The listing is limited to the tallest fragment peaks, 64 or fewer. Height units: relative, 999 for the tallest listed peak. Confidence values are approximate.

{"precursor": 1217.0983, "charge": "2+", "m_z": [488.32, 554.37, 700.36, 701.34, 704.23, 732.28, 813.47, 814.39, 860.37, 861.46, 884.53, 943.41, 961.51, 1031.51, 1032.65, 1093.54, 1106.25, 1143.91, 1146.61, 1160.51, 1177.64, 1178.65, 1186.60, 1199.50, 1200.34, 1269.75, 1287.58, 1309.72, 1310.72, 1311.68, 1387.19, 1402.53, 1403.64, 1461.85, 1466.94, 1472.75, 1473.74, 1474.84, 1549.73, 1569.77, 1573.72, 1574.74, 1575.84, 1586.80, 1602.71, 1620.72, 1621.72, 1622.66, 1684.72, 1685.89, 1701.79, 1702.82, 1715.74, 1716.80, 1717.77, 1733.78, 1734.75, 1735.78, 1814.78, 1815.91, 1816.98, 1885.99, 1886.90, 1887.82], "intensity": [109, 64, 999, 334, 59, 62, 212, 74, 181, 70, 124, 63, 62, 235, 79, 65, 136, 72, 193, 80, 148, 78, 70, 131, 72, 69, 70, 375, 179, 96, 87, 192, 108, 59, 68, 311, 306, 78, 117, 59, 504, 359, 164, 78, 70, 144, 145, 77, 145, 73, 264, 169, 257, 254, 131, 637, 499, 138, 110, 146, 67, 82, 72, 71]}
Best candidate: FPSSEALQTYYDFAIPDIVEK (99%)
Modifications: none
Elemental formula: C114H165N23O36
Theoretical neutral mass: 2432.1788 Da
Mass error: +1.4 ppm
Matched intensity: 77%
Bonds covered: 12 of 20
Protein match: Stress-response A/B barrel domain-containing protein (KP509_23G031000, A0A8T2RYY8)
Protein's organism: Ceratopteris richardii
Order taken from the database: F1-E5, P16-D17, I18-K21
Matched peaks:
700.36 → y6
1733.78 → b15
1573.72 → y13
1734.75 → b15 M+1
1309.72 → y11
1574.74 → y13 M+1
701.34 → y6 M+1
1472.75 → y12
1473.74 → y12 M+1
1701.79 → y14
1715.74 → b15-H2O
1031.51 → y9
813.47 → y7
1146.61 → y10
1402.53 → b12
860.37 → b8
1310.72 → y11 M+1
1702.82 → y14 M+1
1815.91 → y15 M+1
1684.72 → y14-NH3
1621.72 → b14 M+1
1620.72 → b14
884.53 → y8
1549.73 → b13
1814.78 → y15
488.32 → y4
1403.64 → b12 M+1
1885.99 → y16
1032.65 → y9 M+1
814.39 → y7 M+1
1685.89 → y14-NH3 M+1
1886.90 → y16 M+1
1287.58 → b11
861.46 → b8 M+1
1602.71 → b14-H2O
943.41 → b9-H2O
732.28 → b7
961.51 → b9
704.23 → a7

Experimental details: The sample analysed here came from Ceratopteris richardii. Experimental condition: run type: fraction series; material: frond extract; extract: native extract, size exclusion chromatography. Digested with trypsin. Measured on Orbitrap Fusion. MS2 resolution: low (0.5 m/z tolerance).